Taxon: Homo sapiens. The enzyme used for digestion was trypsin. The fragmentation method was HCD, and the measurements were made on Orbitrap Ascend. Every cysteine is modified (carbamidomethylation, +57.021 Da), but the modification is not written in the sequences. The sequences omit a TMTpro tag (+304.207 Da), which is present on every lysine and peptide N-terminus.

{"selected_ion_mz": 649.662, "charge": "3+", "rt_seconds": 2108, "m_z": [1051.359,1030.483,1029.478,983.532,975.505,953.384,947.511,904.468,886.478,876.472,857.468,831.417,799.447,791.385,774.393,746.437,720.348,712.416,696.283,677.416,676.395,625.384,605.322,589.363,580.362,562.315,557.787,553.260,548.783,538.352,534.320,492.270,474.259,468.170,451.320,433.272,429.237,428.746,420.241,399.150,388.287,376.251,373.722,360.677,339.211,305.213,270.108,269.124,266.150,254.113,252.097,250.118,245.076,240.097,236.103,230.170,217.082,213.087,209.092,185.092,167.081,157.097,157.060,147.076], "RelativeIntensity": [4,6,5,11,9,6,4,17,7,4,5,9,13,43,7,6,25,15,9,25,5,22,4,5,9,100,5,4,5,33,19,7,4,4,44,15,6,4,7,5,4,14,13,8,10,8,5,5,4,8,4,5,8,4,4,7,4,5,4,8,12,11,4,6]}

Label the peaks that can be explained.
tag ion 305.213 | y3++ 339.211 | y4-H3PO4++ 373.722 | b1 420.241 | y1 451.320 | y2 580.362 | b3 605.322 | y3 677.416 | b4 720.348 | y4-H3PO4 746.437 | b5 791.385 | a6 876.472 | b6 904.468 | a7 947.511 | b7 975.505

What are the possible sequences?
{"DGQDAIAQS[Phospho]PEK": "99%"}

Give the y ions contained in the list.
y1, y2 and y3.

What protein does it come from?
SAFB-like transcription modulator (SLTM, Q9NWH9), residues 281 to 292.